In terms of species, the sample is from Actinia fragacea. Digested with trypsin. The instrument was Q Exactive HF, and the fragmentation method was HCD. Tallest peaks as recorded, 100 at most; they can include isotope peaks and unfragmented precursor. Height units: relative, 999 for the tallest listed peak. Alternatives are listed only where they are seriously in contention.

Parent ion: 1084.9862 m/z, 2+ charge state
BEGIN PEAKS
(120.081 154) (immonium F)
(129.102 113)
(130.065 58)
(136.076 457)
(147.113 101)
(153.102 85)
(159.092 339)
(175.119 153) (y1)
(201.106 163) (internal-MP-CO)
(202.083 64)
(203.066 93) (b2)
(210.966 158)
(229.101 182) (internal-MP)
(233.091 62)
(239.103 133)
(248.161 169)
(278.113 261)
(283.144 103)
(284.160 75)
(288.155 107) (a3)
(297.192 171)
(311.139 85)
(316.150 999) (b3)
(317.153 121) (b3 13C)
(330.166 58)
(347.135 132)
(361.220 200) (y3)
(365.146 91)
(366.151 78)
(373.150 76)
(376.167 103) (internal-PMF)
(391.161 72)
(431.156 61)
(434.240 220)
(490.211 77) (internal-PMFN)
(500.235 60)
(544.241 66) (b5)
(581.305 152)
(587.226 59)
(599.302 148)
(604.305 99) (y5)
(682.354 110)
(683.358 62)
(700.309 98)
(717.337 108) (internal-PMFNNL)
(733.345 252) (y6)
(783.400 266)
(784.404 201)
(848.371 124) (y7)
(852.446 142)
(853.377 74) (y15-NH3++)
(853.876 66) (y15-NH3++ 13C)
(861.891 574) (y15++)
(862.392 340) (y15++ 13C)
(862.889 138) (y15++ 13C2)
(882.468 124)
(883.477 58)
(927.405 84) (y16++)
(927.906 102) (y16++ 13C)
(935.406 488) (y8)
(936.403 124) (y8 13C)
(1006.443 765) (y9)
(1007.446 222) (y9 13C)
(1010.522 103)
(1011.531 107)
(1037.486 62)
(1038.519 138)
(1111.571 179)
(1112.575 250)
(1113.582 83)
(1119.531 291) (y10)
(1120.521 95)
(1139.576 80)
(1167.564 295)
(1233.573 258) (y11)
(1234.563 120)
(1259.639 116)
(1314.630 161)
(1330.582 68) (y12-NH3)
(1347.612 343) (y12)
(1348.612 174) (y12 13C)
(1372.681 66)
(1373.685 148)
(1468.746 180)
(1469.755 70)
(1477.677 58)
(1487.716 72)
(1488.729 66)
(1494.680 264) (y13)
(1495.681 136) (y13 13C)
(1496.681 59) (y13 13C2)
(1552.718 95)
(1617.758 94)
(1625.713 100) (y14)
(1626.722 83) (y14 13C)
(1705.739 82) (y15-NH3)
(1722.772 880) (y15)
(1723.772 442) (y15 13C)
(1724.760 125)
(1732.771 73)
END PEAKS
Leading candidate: SDLMPMFNNLASDEQDSVR
ID confidence: 99%
Modified residues: none | Chemical formula: C89H141N25O34S2 | Mass error: +3.0 ppm | Share of listed intensity explained: 55% | Protein match: Serine/threonine-protein phosphatase 2A 65 kDa regulatory subunit A alpha isoform-like (LOC116298252, A0A6P8IC47) | Location: 203-221 | Stretches of unproven order: S1-D2, Q15-D16, S17-V18